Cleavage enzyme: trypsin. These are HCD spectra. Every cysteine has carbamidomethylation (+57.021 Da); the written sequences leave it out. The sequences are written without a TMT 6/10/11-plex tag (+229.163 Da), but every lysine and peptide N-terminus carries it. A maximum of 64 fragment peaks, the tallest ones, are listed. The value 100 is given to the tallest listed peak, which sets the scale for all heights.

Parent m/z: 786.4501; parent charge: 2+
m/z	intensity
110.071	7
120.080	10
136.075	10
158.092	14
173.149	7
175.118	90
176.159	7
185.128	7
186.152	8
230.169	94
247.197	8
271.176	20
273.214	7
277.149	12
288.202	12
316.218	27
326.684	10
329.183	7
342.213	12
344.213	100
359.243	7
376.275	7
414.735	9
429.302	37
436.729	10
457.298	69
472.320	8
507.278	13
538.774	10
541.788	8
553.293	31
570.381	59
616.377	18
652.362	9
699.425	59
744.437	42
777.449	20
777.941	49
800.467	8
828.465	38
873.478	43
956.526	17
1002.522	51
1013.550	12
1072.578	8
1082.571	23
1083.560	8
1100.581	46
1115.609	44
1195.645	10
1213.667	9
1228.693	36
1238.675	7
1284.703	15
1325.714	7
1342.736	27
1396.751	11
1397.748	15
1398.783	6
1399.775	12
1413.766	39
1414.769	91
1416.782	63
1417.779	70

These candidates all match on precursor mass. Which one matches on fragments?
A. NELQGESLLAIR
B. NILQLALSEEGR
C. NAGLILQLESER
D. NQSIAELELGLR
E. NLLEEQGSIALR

Best fit: E
Per candidate, the matched b and y ions number 9 for A, 7 for B, 3 for C, 5 for D and 20 for E.

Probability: 99%
Interpreted peaks: y1 +R (175.118), y2 +L (288.202), y3 +A (359.243), y4 +I (472.320), y6 +GS (616.377), y7 +Q (744.437), y8 +E (873.478), y9 +E (1002.522), y10 +L (1115.609), y11 +L (1228.693), b1 +N (344.213), b2 +L (457.298), b3 +L (570.381), b4 +E (699.425), b5 +E (828.465), b6 +Q (956.526), b7 +G (1013.550), b8 +S (1100.581), b9 +I (1213.667), b10 +A (1284.703), y1-NH3 (158.092), y2-NH3 (271.176), y3-NH3 (342.213), b8-H2O (1082.571), b8-NH3 (1083.560), b9-H2O (1195.645), a1 (316.218), a2 (429.302), a5 (800.467), a8 (1072.578), p-H2O^2 (777.449), p-NH3^2 (777.941), int(IA) (185.128), int(GSIA) (329.183), tag ion (230.169)